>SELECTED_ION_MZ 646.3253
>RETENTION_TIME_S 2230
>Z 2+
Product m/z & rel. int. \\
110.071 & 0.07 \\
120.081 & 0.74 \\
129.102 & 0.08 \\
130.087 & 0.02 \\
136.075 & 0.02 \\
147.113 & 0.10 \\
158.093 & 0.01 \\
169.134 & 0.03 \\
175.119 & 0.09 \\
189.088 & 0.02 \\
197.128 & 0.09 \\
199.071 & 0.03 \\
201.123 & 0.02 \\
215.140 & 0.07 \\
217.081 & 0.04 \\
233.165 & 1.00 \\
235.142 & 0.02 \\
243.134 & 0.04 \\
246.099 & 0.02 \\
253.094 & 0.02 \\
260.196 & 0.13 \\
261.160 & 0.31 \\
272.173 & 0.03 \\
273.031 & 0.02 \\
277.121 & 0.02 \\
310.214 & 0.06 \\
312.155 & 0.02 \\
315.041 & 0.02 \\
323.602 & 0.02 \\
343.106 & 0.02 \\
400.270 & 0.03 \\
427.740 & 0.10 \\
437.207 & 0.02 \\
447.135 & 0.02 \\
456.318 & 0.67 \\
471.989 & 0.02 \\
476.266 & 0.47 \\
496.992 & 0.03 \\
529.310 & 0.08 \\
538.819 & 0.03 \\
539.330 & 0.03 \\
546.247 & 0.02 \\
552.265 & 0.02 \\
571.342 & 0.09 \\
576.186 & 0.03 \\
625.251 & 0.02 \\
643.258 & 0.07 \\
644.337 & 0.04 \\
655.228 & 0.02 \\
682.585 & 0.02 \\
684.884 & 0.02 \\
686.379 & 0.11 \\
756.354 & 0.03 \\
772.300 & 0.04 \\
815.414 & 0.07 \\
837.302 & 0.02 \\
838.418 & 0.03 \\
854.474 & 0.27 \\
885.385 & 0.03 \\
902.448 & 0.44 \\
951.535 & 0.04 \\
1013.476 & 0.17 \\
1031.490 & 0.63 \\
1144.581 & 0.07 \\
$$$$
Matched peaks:
  147.113 y1
  260.196 y2
  456.318 y4
  571.342 y5
  815.414 y7
  902.448 y8
  1031.490 y9
  1144.581 y10
  261.160 b2
  129.102 y1-18
  130.087 y1-17
  1013.476 y9-18
  233.165 a2
  169.134 internal-PV-28
  189.088 internal-ES-28
  197.128 internal-PV
  199.071 internal-ES-18
  215.140 internal-LE-28
  217.081 internal-ES
  243.134 internal-LE
  310.214 internal-PVI
  312.155 internal-DPV
  447.135 internal-SEDD
  120.081 Imm-F
Best hit: FLESEDDPVIK (very strong)
PTMs: none
Molecular formula: C58H90N12O21
Calculated mass: 1290.6343 Da
Error: +1.3 ppm
Intensity explained: 71%
Protein: Cyclin-dependent kinase-like 1 (CDKL1, Q00532)
Protein positions: 35-45
Measured neutral mass: 1290.636 Da
Residues whose order the peaks leave open: E5-D6, P8-V9

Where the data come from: The sample derives from Homo sapiens. enzyme=trypsin. MS2 fragmentation method: HCD.